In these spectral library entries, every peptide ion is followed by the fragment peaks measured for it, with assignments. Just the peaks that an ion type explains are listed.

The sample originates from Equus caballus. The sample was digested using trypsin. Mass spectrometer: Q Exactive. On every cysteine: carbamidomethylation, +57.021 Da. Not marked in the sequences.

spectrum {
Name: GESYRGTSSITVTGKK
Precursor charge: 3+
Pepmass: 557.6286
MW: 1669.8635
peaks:
[102.055 196] imm. E
[129.102 1000] y1-H2O
[130.086 182] y1-NH3
[136.075 88] imm. Y
[147.113 456] y1
[159.076 420] a2
[173.128 426] int SI-CO
[186.123 366] int GK
[187.071 246] b2
[197.128 27] int IT-H2O
[201.123 194] int SI
[215.139 35] int IT
[257.197 42] y2-H2O
[275.207 103] y2
[284.160 39] int SIT-H2O
[287.171 206] int TGK
[302.170 55] int SIT
[317.200 27] y6^2
[332.229 184] y3
[415.265 32] y4-H2O
[433.276 475] y4
[532.344 194] y5
[565.271 30] a5
[593.266 33] b5
[633.392 452] y6
[723.339 29] a7
[733.898 27] y14-H2O^2
[734.401 29] y14-H2O^2 M+1
[742.905 151] y14^2
[746.473 49] y7
[751.336 35] b7
[810.371 29] a8
[820.355 38] b8-H2O
[833.506 30] y8
[838.366 64] b8
[897.403 153] a9
[907.387 165] b9-H2O
[925.399 258] b9
[1010.485 106] a10
[1038.479 39] b10
}
Confidence: 99%